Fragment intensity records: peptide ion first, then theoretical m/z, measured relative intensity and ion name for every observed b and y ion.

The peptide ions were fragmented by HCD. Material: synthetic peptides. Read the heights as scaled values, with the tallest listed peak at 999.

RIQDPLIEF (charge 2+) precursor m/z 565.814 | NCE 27
166.09 ... 290 <y1> | 295.13 ... 170 <y2>
305.67 ... 60 <b5++> | 362.21 ... 50 <b6++>
398.25 ... 30 <b3> | 408.21 ... 40 <y3>
418.75 ... 70 <b7++> | 483.27 ... 70 <b8++>
513.28 ... 210 <b4> | 610.33 ... 130 <b5>
618.35 ... 20 <y5> | 723.41 ... 899 <b6>
836.50 ... 999 <b7> | 965.54 ... 360 <b8>

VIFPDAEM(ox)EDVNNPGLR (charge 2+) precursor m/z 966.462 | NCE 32
175.12 ... 180 <y1> | 213.16 ... 999 <b2>
288.20 ... 40 <y2> | 345.22 ... 80 <y3>
360.23 ... 70 <b3> | 442.28 ... 889 <y4>
457.28 ... 10 <b4> | 556.32 ... 260 <y5>
580.77 ... 20 <y10++> | 670.36 ... 390 <y6>
769.43 ... 390 <y7> | 772.39 ... 10 <b7>
786.85 ... 759 <y14++> | 860.39 ... 320 <y15++>
884.46 ... 330 <y8> | 1013.50 ... 310 <y9>
1160.54 ... 200 <y10> | 1289.58 ... 130 <y11>
1360.62 ... 120 <y12> | 1475.64 ... 80 <y13>
1572.70 ... 210 <y14> | 1719.76 ... 30 <y15>

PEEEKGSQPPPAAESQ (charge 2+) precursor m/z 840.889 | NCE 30
147.08 ... 180 <y1> | 227.10 ... 80 <b2>
234.11 ... 320 <y2> | 356.15 ... 70 <b3>
363.15 ... 40 <y3> | 434.19 ... 40 <y4>
485.19 ... 100 <b4> | 491.73 ... 10 <b9++>
540.25 ... 40 <b10++> | 588.78 ... 20 <b11++>
602.28 ... 160 <y6> | 613.28 ... 100 <b5>
624.30 ... 50 <b12++> | 659.82 ... 80 <b13++>
670.30 ... 40 <b6> | 699.33 ... 360 <y7>
724.34 ... 110 <b14++> | 757.34 ... 50 <b7>
767.85 ... 60 <b15++> | 796.38 ... 999 <y8>
885.39 ... 709 <b8> | 924.44 ... 10 <y9>
982.45 ... 160 <b9> | 1079.50 ... 70 <b10>
1196.59 ... 30 <y12> | 1247.59 ... 50 <b12>
1318.63 ... 60 <b13> | 1325.63 ... 10 <y13>
1447.67 ... 70 <b14> | 1454.68 ... 20 <y14>
1534.70 ... 20 <b15>

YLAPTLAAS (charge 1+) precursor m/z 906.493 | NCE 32
177.09 ... 60 <y2> | 248.12 ... 30 <y3>
277.15 ... 480 <b2> | 348.19 ... 490 <b3>
361.21 ... 110 <y4> | 445.24 ... 50 <b4>
462.26 ... 70 <y5> | 546.29 ... 310 <b5>
559.31 ... 999 <y6> | 630.35 ... 240 <y7>
659.38 ... 300 <b6> | 730.41 ... 200 <b7>
801.45 ... 60 <b8>

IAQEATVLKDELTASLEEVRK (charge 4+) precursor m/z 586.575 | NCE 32
147.11 ... 68 <y1> | 185.13 ... 659 <b2>
266.17 ... 23 <y4++> | 303.21 ... 79 <y2>
313.19 ... 114 <b3> | 330.69 ... 57 <y5++>
344.86 ... 11 <y9+++> | 387.23 ... 170 <y6++>
402.28 ... 284 <y3> | 430.75 ... 284 <y7++>
442.23 ... 45 <b4> | 466.26 ... 193 <y8++>
506.61 ... 34 <y13+++> | 516.79 ... 250 <y9++>
531.32 ... 431 <y4> | 544.31 ... 57 <y14+++>
573.33 ... 57 <y10++> | 577.33 ... 125 <y15+++>
599.82 ... 34 <b11++> | 611.01 ... 114 <y16+++>
614.31 ... 34 <b6> | 634.69 ... 136 <y17+++>
637.85 ... 68 <y11++> | 656.36 ... 23 <b12++>
660.37 ... 999 <y5> | 677.70 ... 261 <y18+++>
695.36 ... 295 <y12++> | 713.38 ... 45 <b7>
720.39 ... 227 <y19+++> | 733.06 ... 114 <b20+++>
744.07 ... 454 <y20+++> | 759.41 ... 352 <y13++>
773.45 ... 409 <y6> | 815.95 ... 386 <y14++>
826.47 ... 11 <b8> | 860.48 ... 749 <y7>
865.49 ... 170 <y15++> | 916.01 ... 272 <y16++>
931.52 ... 431 <y8> | 951.53 ... 340 <y17++>
1016.05 ... 352 <y18++> | 1032.57 ... 329 <y9>
1145.65 ... 45 <y10> | 1198.63 ... 57 <b11>
1274.70 ... 45 <y11> | 1389.72 ... 91 <y12>
1517.82 ... 23 <y13>

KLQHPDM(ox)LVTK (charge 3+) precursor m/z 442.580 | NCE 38
147.11 ... 811 <y1> | 242.19 ... 75 <b2>
248.16 ... 999 <y2> | 254.16 ... 38 <b4++>
302.68 ... 19 <b5++> | 347.23 ... 283 <y3>
360.20 ... 773 <b6++> | 370.24 ... 151 <b3>
410.22 ... 207 <y7++> | 433.71 ... 396 <b7++>
460.31 ... 132 <y4> | 478.75 ... 75 <y8++>
507.30 ... 566 <b4> | 607.35 ... 113 <y5>
719.38 ... 94 <b6> | 722.38 ... 170 <y6>
819.43 ... 302 <y7> | 866.42 ... 113 <b7>
956.49 ... 38 <y8> | 979.50 ... 38 <b8>

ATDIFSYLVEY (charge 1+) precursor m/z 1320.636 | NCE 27
288.12 ... 70 <b3> | 311.12 ... 50 <y2>
401.20 ... 180 <b4> | 410.19 ... 60 <y3>
523.28 ... 40 <y4> | 548.27 ... 210 <b5>
635.30 ... 180 <b6> | 686.34 ... 100 <y5>
773.37 ... 50 <y6> | 798.37 ... 709 <b7>
911.45 ... 999 <b8> | 920.44 ... 40 <y7>
1010.52 ... 609 <b9> | 1139.56 ... 230 <b10>